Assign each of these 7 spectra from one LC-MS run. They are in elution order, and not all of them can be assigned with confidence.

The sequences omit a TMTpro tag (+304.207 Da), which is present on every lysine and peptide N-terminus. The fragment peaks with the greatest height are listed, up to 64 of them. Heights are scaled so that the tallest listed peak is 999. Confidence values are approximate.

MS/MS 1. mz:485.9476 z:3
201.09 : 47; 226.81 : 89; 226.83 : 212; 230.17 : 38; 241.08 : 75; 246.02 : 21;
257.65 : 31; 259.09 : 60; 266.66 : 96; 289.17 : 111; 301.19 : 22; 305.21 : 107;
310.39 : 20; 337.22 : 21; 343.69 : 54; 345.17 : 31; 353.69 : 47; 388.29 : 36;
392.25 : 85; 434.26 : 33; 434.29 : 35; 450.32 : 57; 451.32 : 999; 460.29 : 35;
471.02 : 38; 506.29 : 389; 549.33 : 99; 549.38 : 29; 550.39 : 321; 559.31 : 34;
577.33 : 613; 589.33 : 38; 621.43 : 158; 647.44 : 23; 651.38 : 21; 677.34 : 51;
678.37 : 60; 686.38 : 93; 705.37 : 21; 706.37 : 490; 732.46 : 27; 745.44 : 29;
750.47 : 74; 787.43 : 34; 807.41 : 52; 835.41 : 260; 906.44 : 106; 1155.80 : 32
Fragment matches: y1 +K (451.32), y3 +LG (621.43), y4 +E (750.47), b1 +S (392.25), b4 +AQD (706.37), b5 +E (835.41), y1-NH3 (434.29), y4-H2O (732.46), a4 (678.37), a5 (807.41), intact tag (305.21)
What it could be:
1) SAQDELGK	65%

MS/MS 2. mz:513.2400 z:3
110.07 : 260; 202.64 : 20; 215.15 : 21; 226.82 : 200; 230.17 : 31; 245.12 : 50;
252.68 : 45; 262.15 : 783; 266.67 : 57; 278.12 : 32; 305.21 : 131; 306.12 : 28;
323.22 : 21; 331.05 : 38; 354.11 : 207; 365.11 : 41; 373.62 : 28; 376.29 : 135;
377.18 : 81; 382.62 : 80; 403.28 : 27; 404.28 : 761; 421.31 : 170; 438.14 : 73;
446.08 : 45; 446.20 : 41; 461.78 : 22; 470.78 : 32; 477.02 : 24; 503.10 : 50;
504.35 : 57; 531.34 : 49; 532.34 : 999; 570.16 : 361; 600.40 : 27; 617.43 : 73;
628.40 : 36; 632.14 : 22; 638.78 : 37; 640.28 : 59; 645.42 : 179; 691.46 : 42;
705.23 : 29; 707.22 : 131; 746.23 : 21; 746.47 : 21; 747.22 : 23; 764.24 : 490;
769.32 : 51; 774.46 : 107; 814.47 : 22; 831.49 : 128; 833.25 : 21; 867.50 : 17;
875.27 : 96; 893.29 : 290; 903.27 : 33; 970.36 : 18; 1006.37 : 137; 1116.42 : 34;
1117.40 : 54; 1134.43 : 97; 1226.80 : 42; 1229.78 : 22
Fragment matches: no assignments
What it could be: unknown

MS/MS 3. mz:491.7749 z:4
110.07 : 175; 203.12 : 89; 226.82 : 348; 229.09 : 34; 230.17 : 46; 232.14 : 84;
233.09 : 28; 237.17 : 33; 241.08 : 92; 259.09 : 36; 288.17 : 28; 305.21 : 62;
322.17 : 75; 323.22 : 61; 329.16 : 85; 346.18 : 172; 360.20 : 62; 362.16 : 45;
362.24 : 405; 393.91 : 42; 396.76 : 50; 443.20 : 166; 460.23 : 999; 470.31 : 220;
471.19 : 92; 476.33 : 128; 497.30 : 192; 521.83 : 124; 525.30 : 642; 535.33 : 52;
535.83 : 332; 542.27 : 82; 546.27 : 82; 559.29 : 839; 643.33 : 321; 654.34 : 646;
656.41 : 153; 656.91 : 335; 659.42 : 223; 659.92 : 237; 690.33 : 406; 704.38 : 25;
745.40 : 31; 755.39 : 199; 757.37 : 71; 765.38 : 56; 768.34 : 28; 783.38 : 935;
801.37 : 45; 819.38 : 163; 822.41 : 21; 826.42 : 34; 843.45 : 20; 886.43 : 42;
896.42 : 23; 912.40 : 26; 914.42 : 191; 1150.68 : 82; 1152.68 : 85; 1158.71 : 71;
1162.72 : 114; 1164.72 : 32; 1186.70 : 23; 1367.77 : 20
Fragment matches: y2 +GR (232.14), y3 +Q (360.20), y4 +W (546.27), y5 +P (643.33), y5^2+ (322.17), y6 +N (757.37), b3^2+ +KTT (470.31), b4^2+ +M (535.83), imm. H (110.07), intact tag (305.21)
What it could be:
1) KTTMHNPWQGR	90%
Chemical formula: C74[13C]14H140N22[15N]4O22S
Explained intensity: 14%
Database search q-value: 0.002
Looks chimeric with: GYEEMVNNGR [z=3] - y3 (346.18), y4 (460.23), b2 (525.30), y5 (559.29), b3 (654.34), y6 (690.33), b4 (783.38), y7 (819.38), b5 (914.42)

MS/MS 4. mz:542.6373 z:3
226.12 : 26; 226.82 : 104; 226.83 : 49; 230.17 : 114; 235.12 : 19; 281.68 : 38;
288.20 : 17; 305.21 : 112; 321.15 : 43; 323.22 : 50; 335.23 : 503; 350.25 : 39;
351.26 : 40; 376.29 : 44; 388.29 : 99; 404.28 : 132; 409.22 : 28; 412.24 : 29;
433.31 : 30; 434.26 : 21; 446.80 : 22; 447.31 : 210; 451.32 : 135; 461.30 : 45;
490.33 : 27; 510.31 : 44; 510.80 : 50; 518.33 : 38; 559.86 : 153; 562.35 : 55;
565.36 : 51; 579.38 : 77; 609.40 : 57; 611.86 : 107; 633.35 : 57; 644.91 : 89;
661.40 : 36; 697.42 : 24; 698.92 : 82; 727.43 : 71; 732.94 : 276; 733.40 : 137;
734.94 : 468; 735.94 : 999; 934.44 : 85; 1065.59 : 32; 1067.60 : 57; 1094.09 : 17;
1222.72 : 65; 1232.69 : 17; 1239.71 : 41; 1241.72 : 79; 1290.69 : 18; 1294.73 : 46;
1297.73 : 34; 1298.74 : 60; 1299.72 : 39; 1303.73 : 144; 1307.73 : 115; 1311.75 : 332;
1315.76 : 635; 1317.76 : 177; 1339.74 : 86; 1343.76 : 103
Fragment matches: y1 +K (451.32), y2 +Q (579.38), b1 +V (404.28), b2 +N (518.33), b3 +D (633.35), b6 +EGD (934.44), y1-H2O (433.31), y2-NH3 (562.35), y2-NH3^2+ (281.68), a1 (376.29), a2 (490.33), intact tag (305.21)
What it could be:
1) VNDEGDIQK	85%
Chemical formula: C57[13C]14H118N14[15N]4O24
Explained intensity: 12%
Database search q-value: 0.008

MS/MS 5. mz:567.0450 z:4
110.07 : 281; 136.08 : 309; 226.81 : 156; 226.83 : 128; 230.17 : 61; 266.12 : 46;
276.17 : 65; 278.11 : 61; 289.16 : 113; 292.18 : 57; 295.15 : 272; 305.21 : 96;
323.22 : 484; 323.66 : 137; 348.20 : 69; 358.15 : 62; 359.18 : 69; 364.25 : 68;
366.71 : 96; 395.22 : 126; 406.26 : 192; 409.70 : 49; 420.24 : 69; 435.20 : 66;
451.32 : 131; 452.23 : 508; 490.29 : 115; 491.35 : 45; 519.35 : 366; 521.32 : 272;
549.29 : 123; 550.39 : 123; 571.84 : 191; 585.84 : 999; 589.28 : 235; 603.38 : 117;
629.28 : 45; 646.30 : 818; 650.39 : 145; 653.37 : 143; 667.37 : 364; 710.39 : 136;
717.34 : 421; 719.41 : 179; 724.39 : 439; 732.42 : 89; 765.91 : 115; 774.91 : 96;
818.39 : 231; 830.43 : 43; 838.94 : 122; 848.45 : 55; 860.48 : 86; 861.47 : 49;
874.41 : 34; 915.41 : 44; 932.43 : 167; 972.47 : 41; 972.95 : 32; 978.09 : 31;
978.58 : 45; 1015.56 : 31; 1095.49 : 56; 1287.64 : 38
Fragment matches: no assignments
What it could be: no confident match

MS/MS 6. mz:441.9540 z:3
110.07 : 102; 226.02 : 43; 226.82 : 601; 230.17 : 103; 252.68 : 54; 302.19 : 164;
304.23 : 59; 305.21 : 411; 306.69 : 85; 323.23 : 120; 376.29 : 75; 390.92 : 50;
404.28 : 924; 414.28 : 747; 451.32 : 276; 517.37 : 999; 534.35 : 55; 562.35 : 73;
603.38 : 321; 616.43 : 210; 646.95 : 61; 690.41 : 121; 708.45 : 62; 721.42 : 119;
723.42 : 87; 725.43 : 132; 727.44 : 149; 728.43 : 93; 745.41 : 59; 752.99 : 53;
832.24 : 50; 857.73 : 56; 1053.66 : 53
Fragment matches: no assignments
What it could be: unknown

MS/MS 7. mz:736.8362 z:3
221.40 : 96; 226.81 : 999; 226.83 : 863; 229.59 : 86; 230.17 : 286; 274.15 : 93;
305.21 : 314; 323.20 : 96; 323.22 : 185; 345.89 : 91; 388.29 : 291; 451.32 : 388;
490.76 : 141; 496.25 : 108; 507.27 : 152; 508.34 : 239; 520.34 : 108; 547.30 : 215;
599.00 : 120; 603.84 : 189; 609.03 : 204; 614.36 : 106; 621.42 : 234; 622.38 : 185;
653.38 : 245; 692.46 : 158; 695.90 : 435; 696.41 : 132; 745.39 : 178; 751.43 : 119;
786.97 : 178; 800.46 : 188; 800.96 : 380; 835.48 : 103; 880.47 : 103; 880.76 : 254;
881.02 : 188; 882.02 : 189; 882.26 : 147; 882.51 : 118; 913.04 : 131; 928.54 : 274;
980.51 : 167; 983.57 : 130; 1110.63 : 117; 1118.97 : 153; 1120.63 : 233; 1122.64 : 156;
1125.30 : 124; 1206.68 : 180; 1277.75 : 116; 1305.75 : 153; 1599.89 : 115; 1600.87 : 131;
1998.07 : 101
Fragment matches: no assignments
What it could be: no confident match

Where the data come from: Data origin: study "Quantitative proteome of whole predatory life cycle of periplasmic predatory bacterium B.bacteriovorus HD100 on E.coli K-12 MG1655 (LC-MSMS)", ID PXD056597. The sample derives from Bdellovibrio bacteriovorus HD100. The sample: strain: HD100 and K-12 MG1655; material: cell pellet; genotype: wild type; medium: Ca/HEPES buffer. Protease for the digest: trypsin. Instrument = Orbitrap Fusion Lumos.